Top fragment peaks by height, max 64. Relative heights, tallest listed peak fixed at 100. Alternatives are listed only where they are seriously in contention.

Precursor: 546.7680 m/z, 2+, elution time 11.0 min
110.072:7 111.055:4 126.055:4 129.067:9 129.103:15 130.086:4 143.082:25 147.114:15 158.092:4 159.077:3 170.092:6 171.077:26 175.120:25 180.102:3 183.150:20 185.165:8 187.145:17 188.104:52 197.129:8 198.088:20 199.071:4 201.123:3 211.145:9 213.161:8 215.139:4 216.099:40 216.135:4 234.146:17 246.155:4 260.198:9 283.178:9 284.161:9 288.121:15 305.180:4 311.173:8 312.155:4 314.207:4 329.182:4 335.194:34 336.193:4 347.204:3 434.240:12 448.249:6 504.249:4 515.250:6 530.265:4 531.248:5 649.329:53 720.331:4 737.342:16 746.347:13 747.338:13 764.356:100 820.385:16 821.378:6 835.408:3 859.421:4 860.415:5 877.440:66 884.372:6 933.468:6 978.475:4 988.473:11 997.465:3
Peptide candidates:
1. NTLDTNSTAR [0.99]
Chemical formula: C42H73N15O19
Mass error: +0.7 ppm
Cleavages seen: 8 of 9
Stretches of unproven order: T5-N6
What each peak is: {"158.092": "y1-NH3", "175.120": "y1", "187.145": "internal TL-CO", "188.104": "a2", "197.129": "internal TL-H2O", "198.088": "b2-H2O", "199.071": "b2-NH3", "215.139": "internal TL", "216.099": "b2", "246.155": "y2", "311.173": "b3-H2O", "312.155": "b3-NH3", "329.182": "b3", "347.204": "y3", "434.240": "y4", "530.265": "y5-H2O", "531.248": "y5-NH3", "649.329": "y6", "746.347": "y7-H2O", "747.338": "y7-NH3", "764.356": "y7", "859.421": "y8-H2O", "860.415": "y8-NH3", "877.440": "y8", "978.475": "y9"}

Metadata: Protein digestion was performed with trypsin. Fragmentation used: HCD.